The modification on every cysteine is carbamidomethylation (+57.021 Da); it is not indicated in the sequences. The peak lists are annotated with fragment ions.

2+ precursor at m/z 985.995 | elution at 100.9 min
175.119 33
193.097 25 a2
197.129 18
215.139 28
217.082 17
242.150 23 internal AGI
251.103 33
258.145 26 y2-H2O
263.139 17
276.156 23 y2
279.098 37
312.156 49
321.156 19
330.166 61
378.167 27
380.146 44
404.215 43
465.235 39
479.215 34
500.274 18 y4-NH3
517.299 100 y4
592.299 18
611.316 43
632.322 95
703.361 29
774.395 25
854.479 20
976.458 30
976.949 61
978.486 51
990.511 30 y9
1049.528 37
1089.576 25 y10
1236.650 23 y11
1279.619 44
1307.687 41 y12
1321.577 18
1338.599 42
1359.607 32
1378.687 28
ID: GYDSAGIAFVTDSGIQIEK
Probability: 90%
Mods: none; Elemental formula: C87H135N21O31; Calculated mass: 1969.9633 Da; Bonds covered: 6 of 18; Source protein: Glutamine--fructose-6-phosphate aminotransferase [isomerizing] (glmS, Q8RG65); Position in protein: 29-47; Organism: Fusobacterium nucleatum; Observed mass: 1969.975 Da; Residues whose order the peaks leave open: G1-I7, T11-I15, Q16-I17, E18-K19
Probable co-eluting peptide: RPIEDYTSFNDFFYR (2+), giving y1 175.119, b5 611.316, y4 632.322, b11 1338.599, y10 1359.607

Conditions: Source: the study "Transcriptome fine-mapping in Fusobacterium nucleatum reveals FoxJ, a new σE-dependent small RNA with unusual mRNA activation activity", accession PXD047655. The sample was taken from Fusobacterium nucleatum subsp. nucleatum ATCC 23726. The study maps transcript 5' and 3' ends in Fusobacterium nucleatum and characterises FoxJ, a sigma E-dependent small RNA. Proteomics compared cells overexpressing FoxJ from a plasmid with empty-plasmid controls, by analysis of an excised SDS gel band and by label-free total proteome analysis. Recorded for this sample: strain: ATCC 23726; material: cells; genome: NZ_CP028109.1. Cleaved with trypsin. MS instrument: Orbitrap Fusion | fragmentation: HCD.